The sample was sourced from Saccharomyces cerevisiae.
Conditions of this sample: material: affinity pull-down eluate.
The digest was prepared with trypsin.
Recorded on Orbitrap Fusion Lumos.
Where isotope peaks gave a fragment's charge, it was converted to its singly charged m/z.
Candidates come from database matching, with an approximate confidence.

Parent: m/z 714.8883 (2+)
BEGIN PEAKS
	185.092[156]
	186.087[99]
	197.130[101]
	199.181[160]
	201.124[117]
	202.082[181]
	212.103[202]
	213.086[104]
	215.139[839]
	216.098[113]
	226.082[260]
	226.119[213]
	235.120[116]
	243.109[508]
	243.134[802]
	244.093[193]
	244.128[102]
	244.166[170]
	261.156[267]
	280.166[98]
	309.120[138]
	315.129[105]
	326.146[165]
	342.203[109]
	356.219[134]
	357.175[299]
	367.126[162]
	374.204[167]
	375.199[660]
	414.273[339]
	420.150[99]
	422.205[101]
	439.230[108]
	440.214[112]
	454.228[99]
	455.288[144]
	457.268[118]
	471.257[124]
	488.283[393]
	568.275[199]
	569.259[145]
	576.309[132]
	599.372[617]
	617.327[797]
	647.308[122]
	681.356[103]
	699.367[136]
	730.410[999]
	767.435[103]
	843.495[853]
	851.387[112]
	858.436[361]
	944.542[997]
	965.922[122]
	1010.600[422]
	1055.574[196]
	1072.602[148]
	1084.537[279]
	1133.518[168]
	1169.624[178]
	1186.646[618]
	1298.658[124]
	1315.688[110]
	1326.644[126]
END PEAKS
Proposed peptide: IENQTLIEINNK (0.99)
Monoisotopic mass: 1427.7620 Da | Error: +0.0 ppm | Explained intensity: 63% | Bond coverage: 10 of 11 | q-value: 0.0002 | From protein: Uncharacterized protein YKL023W (YKL023W, P36103) | Position in protein: 200-211 | Measured neutral mass: 1427.762 Da
Annotation:
a2	215.139
internal-EN-CO	216.098
internal-EN-H2O	226.082
internal-NQ	243.109
b2	243.134
internal-EN	244.093
y2-NH3	244.128
y2	261.156
internal-LIE	356.219
b3	357.175
y3	375.199
internal-TLIE	457.268
y4-NH3	471.257
y4	488.283
b5-H2O	568.275
b5-NH3	569.259
y5	617.327
b6-H2O	681.356
b6	699.367
y6	730.410
y7	843.495
y8	944.542
y9-NH3	1055.574
y9	1072.602
y10-NH3	1169.624
y10	1186.646
y11-NH3	1298.658
y11	1315.688